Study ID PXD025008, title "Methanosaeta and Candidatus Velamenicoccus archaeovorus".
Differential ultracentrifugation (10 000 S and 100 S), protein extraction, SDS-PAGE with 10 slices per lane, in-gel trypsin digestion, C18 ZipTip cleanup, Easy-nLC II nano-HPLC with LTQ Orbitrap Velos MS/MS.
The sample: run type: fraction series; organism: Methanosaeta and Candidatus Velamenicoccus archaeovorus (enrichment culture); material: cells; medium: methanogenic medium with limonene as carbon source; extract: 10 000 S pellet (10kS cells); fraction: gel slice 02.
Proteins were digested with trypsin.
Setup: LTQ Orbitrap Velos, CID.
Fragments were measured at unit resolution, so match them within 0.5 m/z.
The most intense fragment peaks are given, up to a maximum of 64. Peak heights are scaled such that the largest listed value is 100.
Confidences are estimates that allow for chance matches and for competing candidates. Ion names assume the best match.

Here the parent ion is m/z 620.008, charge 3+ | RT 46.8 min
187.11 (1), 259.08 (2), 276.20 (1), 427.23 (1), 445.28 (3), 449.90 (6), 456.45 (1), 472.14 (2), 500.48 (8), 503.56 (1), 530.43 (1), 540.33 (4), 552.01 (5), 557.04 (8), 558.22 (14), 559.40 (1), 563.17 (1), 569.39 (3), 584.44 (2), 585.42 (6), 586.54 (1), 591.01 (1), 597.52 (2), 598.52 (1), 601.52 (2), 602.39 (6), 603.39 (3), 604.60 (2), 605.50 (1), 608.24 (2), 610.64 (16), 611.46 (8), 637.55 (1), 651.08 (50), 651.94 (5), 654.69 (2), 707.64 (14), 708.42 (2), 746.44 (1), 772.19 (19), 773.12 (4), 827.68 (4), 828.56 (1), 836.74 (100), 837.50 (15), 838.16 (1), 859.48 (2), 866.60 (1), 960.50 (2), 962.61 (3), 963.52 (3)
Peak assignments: 445.28 is b4 | 449.90 is y8 2+ | 540.33 is b5-H2O | 557.04 is y10 2+ | 558.22 is b5 | 559.40 is b5 isotope | 585.42 is y5 | 586.54 is y5 isotope | 651.08 is y12 2+ | 707.64 is y13 2+ | 772.19 is y14 2+ | 827.68 is y15-H2O 2+ | 836.74 is y15 2+
Candidate: SVEELGMITGQKPVITR [99%]
Modified residues: none
Chemical formula: C80H140N22O26S
Order not fixed by the main ion series: S1-V2, G6-M7, I8-T9, G10-K12, P13-R17